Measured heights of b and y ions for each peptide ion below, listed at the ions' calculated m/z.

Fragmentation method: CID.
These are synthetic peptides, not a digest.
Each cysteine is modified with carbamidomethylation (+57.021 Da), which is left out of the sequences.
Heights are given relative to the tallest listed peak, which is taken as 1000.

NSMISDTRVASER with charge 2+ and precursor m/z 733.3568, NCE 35
[
304.162 (20) [y2]
333.123 (140) [b3]
391.194 (30) [y3]
409.728 (1000) [y7^2]
446.207 (50) [b4]
462.231 (80) [y4]
467.241 (20) [y8^2]
510.757 (20) [y9^2]
533.239 (10) [b5]
561.299 (120) [y5]
567.299 (40) [y10^2]
632.819 (80) [y11^2]
646.301 (10) [b12^2]
648.266 (40) [b6]
676.335 (100) [y12^2]
717.400 (20) [y6]
818.448 (290) [y7]
905.415 (50) [b8]
933.475 (20) [y8]
1004.483 (130) [b9]
1020.507 (40) [y9]
1075.520 (40) [b10]
1162.552 (30) [b11]
1264.631 (20) [y11]
1291.595 (210) [b12]
]

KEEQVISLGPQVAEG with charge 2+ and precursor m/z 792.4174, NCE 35
[
276.119 (10) [y3]
375.187 (10) [y4]
387.187 (10) [b3]
464.261 (10) [b8^2]
503.246 (30) [y5]
515.246 (40) [b4]
541.298 (10) [b10^2]
600.299 (130) [y6]
605.327 (30) [b11^2]
614.314 (230) [b5]
654.862 (100) [b12^2]
657.320 (630) [y7]
690.380 (190) [b13^2]
727.398 (1000) [b6]
754.901 (390) [b14^2]
770.404 (220) [y8]
814.430 (120) [b7]
857.436 (960) [y9]
927.515 (800) [b8]
970.520 (250) [y10]
984.536 (130) [b9]
1069.589 (60) [y11]
1081.589 (10) [b10]
1209.647 (50) [b11]
1308.716 (90) [b12]
1379.753 (40) [b13]
]

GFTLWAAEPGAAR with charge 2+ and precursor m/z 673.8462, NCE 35
[
246.156 (20) [y2]
306.145 (50) [b3]
374.215 (20) [y4]
419.229 (60) [b4]
464.735 (20) [y9^2]
471.267 (1000) [y5]
521.277 (20) [y10^2]
571.801 (40) [y11^2]
600.310 (350) [y6]
605.308 (170) [b5]
645.336 (50) [y12^2]
742.384 (430) [y8]
747.382 (210) [b7]
876.425 (430) [b8]
928.464 (330) [y9]
1041.548 (20) [y10]
1101.536 (40) [b11]
1172.573 (10) [b12]
]

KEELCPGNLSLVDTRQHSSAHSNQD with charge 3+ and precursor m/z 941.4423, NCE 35
[
376.146 (20) [y3]
387.187 (20) [b3]
423.173 (10) [y8^2]
463.178 (40) [y4]
500.271 (40) [b4]
521.255 (20) [b9^2]
555.732 (10) [y10^2]
564.771 (30) [b10^2]
600.237 (170) [y5]
633.782 (20) [y11^2]
660.302 (150) [b5]
671.274 (80) [y6]
684.306 (280) [y12^2]
741.819 (20) [y13^2]
757.355 (50) [b6]
758.306 (80) [y7]
778.885 (100) [b14^2]
791.354 (30) [y14^2]
814.376 (50) [b7]
845.338 (150) [y8]
847.896 (210) [y15^2]
856.935 (110) [b15^2]
891.412 (200) [y16^2]
920.965 (300) [b16^2]
928.419 (20) [b8]
982.397 (40) [y9]
989.494 (170) [b17^2]
1004.975 (20) [y18^2]
1033.010 (120) [b18^2]
1041.503 (40) [b9]
1076.526 (90) [b19^2]
1082.012 (1000) [y20^2]
1110.456 (30) [y10]
1112.045 (200) [b20^2]
1128.535 (20) [b10]
1162.028 (210) [y21^2]
1180.574 (270) [b21^2]
1218.570 (100) [y22^2]
1224.090 (70) [b22^2]
1241.620 (10) [b11]
1266.557 (40) [y11]
1281.112 (80) [b23^2]
1283.091 (150) [y23^2]
1347.612 (190) [y24^2]
1367.605 (90) [y12]
1455.715 (220) [b13]
1482.632 (40) [y13]
1581.700 (40) [y14]
1694.784 (20) [y15]
]

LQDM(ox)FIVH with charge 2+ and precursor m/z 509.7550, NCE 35
[
156.077 (80) [y1]
242.150 (290) [b2]
255.145 (100) [y2]
357.177 (60) [b3]
368.229 (60) [y3]
453.213 (180) [y7^2]
515.298 (20) [y4]
651.281 (30) [b5]
662.333 (80) [y5]
764.365 (40) [b6]
777.360 (1000) [y6]
863.433 (90) [b7]
905.419 (20) [y7]
]

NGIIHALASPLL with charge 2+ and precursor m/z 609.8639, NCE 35
[
245.186 (53) [y2]
285.156 (70) [b3]
342.239 (631) [y3]
395.732 (18) [b8^2]
398.240 (35) [b4]
429.271 (579) [y4]
439.248 (35) [b9^2]
487.775 (368) [b10^2]
500.308 (140) [y5]
524.332 (88) [y10^2]
535.299 (298) [b5]
544.317 (1000) [b11^2]
552.842 (175) [y11^2]
684.429 (35) [y7]
719.420 (298) [b7]
790.457 (684) [b8]
821.488 (35) [y8]
877.489 (930) [b9]
934.572 (211) [y9]
974.542 (53) [b10]
1087.626 (53) [b11]
]

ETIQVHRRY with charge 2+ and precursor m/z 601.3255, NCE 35
[
338.182 (100) [y2]
472.240 (50) [b4]
486.280 (50) [y7^2]
494.283 (50) [y3]
510.789 (1000) [b8^2]
536.804 (875) [y8^2]
571.309 (125) [b5]
631.342 (25) [y4]
708.367 (25) [b6]
864.469 (75) [b7]
]

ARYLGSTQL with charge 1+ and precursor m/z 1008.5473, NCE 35
[
391.209 (143) [b3]
504.293 (143) [b4]
505.262 (71) [y5]
561.314 (71) [b5]
618.346 (143) [y6]
648.346 (143) [b6]
749.394 (286) [b7]
781.409 (214) [y7]
877.453 (1000) [b8]
937.510 (143) [y8]
]

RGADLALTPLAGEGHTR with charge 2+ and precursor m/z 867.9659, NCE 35
[
276.167 (20) [y2]
285.167 (20) [b3]
399.727 (20) [b8^2]
400.194 (510) [b4]
413.226 (40) [y3]
420.720 (20) [y8^2]
469.246 (40) [y9^2]
470.247 (250) [y4]
504.795 (10) [b10^2]
513.278 (40) [b5]
519.770 (20) [y10^2]
540.314 (20) [b11^2]
568.825 (40) [b12^2]
576.312 (10) [y11^2]
584.315 (60) [b6]
599.290 (20) [y5]
611.831 (30) [y12^2]
633.346 (30) [b13^2]
656.311 (60) [y6]
661.857 (20) [b14^2]
668.373 (50) [y13^2]
697.399 (90) [b7]
727.348 (70) [y7]
730.386 (40) [b15^2]
761.405 (40) [y15^2]
780.910 (140) [b16^2]
789.915 (90) [y16^2]
798.447 (140) [b8]
840.432 (200) [y8]
895.500 (10) [b9]
937.485 (210) [y9]
1008.584 (40) [b10]
1038.533 (120) [y10]
1079.621 (70) [b11]
1136.642 (40) [b12]
1151.617 (90) [y11]
1222.654 (120) [y12]
1265.685 (310) [b13]
1322.706 (50) [b14]
1335.738 (1000) [y13]
1450.765 (20) [y14]
1459.765 (40) [b15]
1521.802 (10) [y15]
1560.813 (60) [b16]
1578.823 (70) [y16]
]

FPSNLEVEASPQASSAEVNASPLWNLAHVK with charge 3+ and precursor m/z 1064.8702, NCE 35
[
332.160 (20) [b3]
383.240 (40) [y3]
446.203 (70) [b4]
454.277 (110) [y4]
539.314 (110) [y9^2]
559.287 (80) [b5]
567.361 (70) [y5]
582.830 (180) [y10^2]
618.348 (50) [y11^2]
681.404 (190) [y6]
688.330 (180) [b6]
724.904 (80) [y13^2]
787.398 (270) [b7]
789.425 (70) [y14^2]
824.944 (20) [y15^2]
867.484 (240) [y7]
868.460 (180) [y16^2]
911.976 (190) [y17^2]
916.441 (160) [b8]
947.495 (160) [y18^2]
980.568 (170) [y8]
987.478 (360) [b9]
1011.524 (140) [y19^2]
1060.050 (10) [y20^2]
1074.510 (150) [b10]
1077.620 (1000) [y9]
1103.566 (430) [y21^2]
1139.085 (420) [y22^2]
1164.652 (740) [y10]
1171.563 (40) [b11]
1203.606 (780) [y23^2]
1235.690 (300) [y11]
1253.140 (740) [y24^2]
1299.622 (180) [b12]
1317.661 (800) [y25^2]
1349.732 (620) [y12]
1370.659 (180) [b13]
1374.204 (90) [y26^2]
1431.225 (120) [y27^2]
1448.801 (220) [y13]
1457.691 (120) [b14]
1474.215 (60) [b28^2]
1474.741 (290) [y28^2]
1523.267 (50) [y29^2]
1523.749 (180) [b29^2]
1544.723 (90) [b15]
1577.844 (120) [y14]
1615.760 (50) [b16]
1648.881 (60) [y15]
1735.913 (30) [y16]
1744.802 (60) [b17]
1822.945 (50) [y17]
1843.871 (50) [b18]
1893.982 (20) [y18]
1957.914 (10) [b19]
]

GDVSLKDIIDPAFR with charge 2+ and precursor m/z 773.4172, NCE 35
[
359.156 (10) [b4]
472.240 (40) [b5]
473.753 (30) [y8^2]
490.277 (1000) [y4]
537.801 (30) [y9^2]
594.343 (10) [y10^2]
600.335 (20) [b6]
605.304 (80) [y5]
637.859 (50) [y11^2]
687.393 (330) [y12^2]
715.362 (70) [b7]
718.388 (120) [y6]
828.446 (100) [b8]
831.472 (100) [y7]
941.530 (70) [b9]
946.499 (270) [y8]
1056.557 (630) [b10]
1074.594 (120) [y9]
1187.678 (10) [y10]
1371.715 (10) [b13]
]

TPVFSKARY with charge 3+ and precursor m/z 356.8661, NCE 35
[
199.108 (20) [b2]
312.677 (10) [y5^2]
386.211 (60) [y6^2]
409.219 (40) [y3]
435.745 (370) [y7^2]
484.272 (1000) [y8^2]
624.346 (10) [y5]
771.415 (10) [y6]
]

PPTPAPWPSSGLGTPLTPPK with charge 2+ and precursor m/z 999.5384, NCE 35
[
296.160 (50) [b3]
341.218 (900) [y3]
442.266 (110) [y4]
464.250 (140) [b5]
555.350 (10) [y5]
561.303 (20) [b6]
626.351 (30) [y13^2]
652.403 (290) [y6]
719.390 (90) [y14^2]
747.382 (310) [b7]
753.451 (30) [y7]
767.917 (180) [y15^2]
803.435 (40) [y16^2]
810.472 (110) [y8]
844.435 (20) [b8]
851.962 (290) [y17^2]
902.486 (180) [y18^2]
923.556 (30) [y9]
931.467 (40) [b9]
951.012 (130) [y19^2]
980.578 (50) [y10]
1018.499 (30) [b10]
1067.609 (30) [y11]
1075.521 (70) [b11]
1154.642 (30) [y12]
1188.605 (130) [b12]
1245.626 (50) [b13]
1251.694 (540) [y13]
1346.674 (450) [b14]
1437.774 (40) [y14]
1443.727 (10) [b15]
1534.826 (330) [y15]
1556.811 (170) [b16]
1605.864 (10) [y16]
1657.858 (1000) [b17]
1702.916 (210) [y17]
1803.964 (30) [y18]
]